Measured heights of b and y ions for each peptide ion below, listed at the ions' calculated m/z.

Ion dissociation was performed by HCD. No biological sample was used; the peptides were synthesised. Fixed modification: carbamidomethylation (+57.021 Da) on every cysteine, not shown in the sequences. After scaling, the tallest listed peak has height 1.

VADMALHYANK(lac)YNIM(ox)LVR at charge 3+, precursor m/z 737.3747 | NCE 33
175.119 / 1.00 [y1]
171.113 / 0.94 [b2]
761.434 / 0.82 [y6]
286.140 / 0.74 [b3]
387.271 / 0.64 [y3]
924.497 / 0.54 [y7]
534.307 / 0.49 [y4]
1020.506 / 0.47 [y16²⁺]
1056.024 / 0.39 [y17²⁺]
1086.504 / 0.37 [b10]
274.187 / 0.35 [y2]
901.424 / 0.34 [b8]
738.360 / 0.32 [b7]
962.992 / 0.32 [y15²⁺]
1286.620 / 0.32 [b11]
647.391 / 0.32 [y5]
805.411 / 0.30 [y12²⁺]
1309.693 / 0.30 [y10]
972.461 / 0.26 [b9]
1472.757 / 0.26 [y11]
643.814 / 0.23 [b11²⁺]
1238.656 / 0.21 [y9]
1124.613 / 0.15 [y8]
488.217 / 0.11 [b5]
1609.816 / 0.11 [y12]
897.472 / 0.08 [y14²⁺]
601.301 / 0.08 [b6]
1449.683 / 0.07 [b12]
1563.726 / 0.06 [b13]
861.953 / 0.05 [y13²⁺]
417.180 / 0.05 [b4]
324.199 / 0.04 [y5²⁺]
462.752 / 0.03 [y7²⁺]
838.909 / 0.03 [b14²⁺]
736.882 / 0.03 [y11²⁺]

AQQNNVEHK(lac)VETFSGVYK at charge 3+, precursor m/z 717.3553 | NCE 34
310.176 / 1.00 [y2]
200.103 / 0.94 [b2]
930.457 / 0.77 [y8]
1029.525 / 0.74 [y9]
147.113 / 0.68 [y1]
1229.641 / 0.50 [y10]
801.414 / 0.40 [y7]
553.298 / 0.38 [y5]
683.854 / 0.29 [y11²⁺]
1366.700 / 0.28 [y11]
466.266 / 0.28 [y4]
975.981 / 0.25 [y16²⁺]
700.366 / 0.25 [y6]
854.931 / 0.23 [y14²⁺]
1495.743 / 0.22 [y12]
911.952 / 0.20 [y15²⁺]
328.162 / 0.19 [b3]
921.417 / 0.12 [b8]
409.245 / 0.09 [y3]
748.375 / 0.06 [y12²⁺]
1220.602 / 0.06 [b10]

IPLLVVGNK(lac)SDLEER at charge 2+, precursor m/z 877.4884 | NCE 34
1218.596 / 1.00 [y10]
1119.528 / 0.99 [y9]
324.228 / 0.81 [b3]
1317.664 / 0.65 [y11]
211.144 / 0.57 [b2]
1430.749 / 0.30 [y12]
437.312 / 0.25 [b4]
1543.833 / 0.22 [y13]
546.288 / 0.18 [y4]
1062.506 / 0.16 [y8]
304.162 / 0.14 [y2]
175.119 / 0.14 [y1]
536.381 / 0.13 [b5]
748.347 / 0.13 [y6]
948.463 / 0.09 [y7]
433.204 / 0.04 [y3]
661.315 / 0.04 [y5]
820.946 / 0.04 [y14²⁺]
1640.885 / 0.03 [y14]
635.449 / 0.03 [b6]
609.802 / 0.03 [y10²⁺]

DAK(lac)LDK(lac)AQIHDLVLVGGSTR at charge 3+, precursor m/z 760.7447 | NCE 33
387.187 / 1.00 [b3]
947.523 / 0.52 [y17²⁺]
1153.632 / 0.50 [y11]
890.981 / 0.46 [y16²⁺]
689.394 / 0.44 [y7]
477.242 / 0.41 [y5]
1016.573 / 0.26 [y10]
833.468 / 0.24 [y15²⁺]
576.310 / 0.23 [y6]
788.462 / 0.20 [y8]
901.547 / 0.19 [y9]
577.320 / 0.18 [y11²⁺]
1266.716 / 0.16 [y12]
733.410 / 0.12 [y14²⁺]
187.071 / 0.11 [b2]
500.271 / 0.08 [b4]
1394.775 / 0.07 [y13]
175.119 / 0.06 [y1]
420.220 / 0.06 [y4]
1465.812 / 0.06 [y14]
1047.581 / 0.06 [y18²⁺]
633.862 / 0.05 [y12²⁺]
697.891 / 0.03 [y13²⁺]
276.167 / 0.02 [y2]

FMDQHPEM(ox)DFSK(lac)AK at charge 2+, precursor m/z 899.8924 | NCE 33
1140.524 / 1.00 [y9]
659.261 / 0.81 [b5]
218.150 / 0.42 [y2]
652.366 / 0.34 [y5]
418.266 / 0.28 [y3]
147.113 / 0.25 [y1]
505.298 / 0.23 [y4]
279.116 / 0.18 [b2]
522.202 / 0.16 [b4]
394.143 / 0.16 [b3]
639.295 / 0.13 [y10²⁺]
1294.487 / 0.12 [b10]
1381.519 / 0.12 [b11]
1147.418 / 0.12 [b9]
767.393 / 0.11 [y6]
1043.471 / 0.10 [y8]
570.766 / 0.10 [y9²⁺]
760.838 / 0.07 [y12²⁺]
1277.583 / 0.07 [y10]
826.358 / 0.06 [y13²⁺]

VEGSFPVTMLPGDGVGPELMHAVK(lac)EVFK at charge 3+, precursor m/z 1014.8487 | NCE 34
991.506 / 1.00 [y18²⁺]
229.118 / 0.54 [b2]
1556.814 / 0.48 [y13]
197.128 / 0.35 [y3²⁺]
294.181 / 0.34 [y2]
1029.573 / 0.32 [y8]
1982.005 / 0.29 [y18]
892.514 / 0.29 [y7]
286.140 / 0.27 [b3]
722.408 / 0.23 [y5]
393.250 / 0.23 [y3]
1499.793 / 0.19 [y12]
1160.613 / 0.19 [y9]
778.911 / 0.18 [y13²⁺]
1048.048 / 0.17 [y19²⁺]
147.113 / 0.15 [y1]
522.292 / 0.14 [y4]
1712.904 / 0.14 [y15]
821.477 / 0.13 [y6]
373.172 / 0.12 [b4]
856.956 / 0.10 [y15²⁺]
1273.697 / 0.09 [y10]
520.240 / 0.06 [b5]
942.980 / 0.06 [y17²⁺]
1884.952 / 0.06 [y17]
914.469 / 0.05 [y16²⁺]
1402.740 / 0.04 [y11]
1262.153 / 0.04 [y23²⁺]
750.400 / 0.04 [y12²⁺]
1164.092 / 0.03 [y21²⁺]
828.445 / 0.03 [y14²⁺]
716.361 / 0.02 [b7]

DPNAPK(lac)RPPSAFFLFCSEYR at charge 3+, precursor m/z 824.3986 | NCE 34
1067.507 / 1.00 [b18²⁺]
327.130 / 0.84 [b3]
398.167 / 0.54 [b4]
338.182 / 0.51 [y2]
213.087 / 0.35 [b2]
175.119 / 0.32 [y1]
554.257 / 0.22 [y4]
1350.680 / 0.10 [b12]
1203.612 / 0.09 [b11]
851.437 / 0.07 [b7]
675.844 / 0.06 [b12²⁺]
467.225 / 0.05 [y3]
426.222 / 0.04 [b7²⁺]

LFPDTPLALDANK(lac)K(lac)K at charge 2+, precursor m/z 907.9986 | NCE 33
1241.710 / 1.00 [y10]
1031.573 / 0.63 [y8]
960.536 / 0.51 [y7]
847.452 / 0.48 [y6]
732.425 / 0.38 [y5]
347.229 / 0.22 [y2]
621.359 / 0.21 [y10²⁺]
1144.657 / 0.19 [y9]
1554.837 / 0.18 [y13]
661.388 / 0.17 [y4]
1342.758 / 0.16 [y11]
547.345 / 0.15 [y3]
855.461 / 0.13 [b8]
261.160 / 0.12 [b2]
777.922 / 0.12 [y13²⁺]
671.882 / 0.07 [y11²⁺]
1457.785 / 0.06 [y12]
147.113 / 0.06 [y1]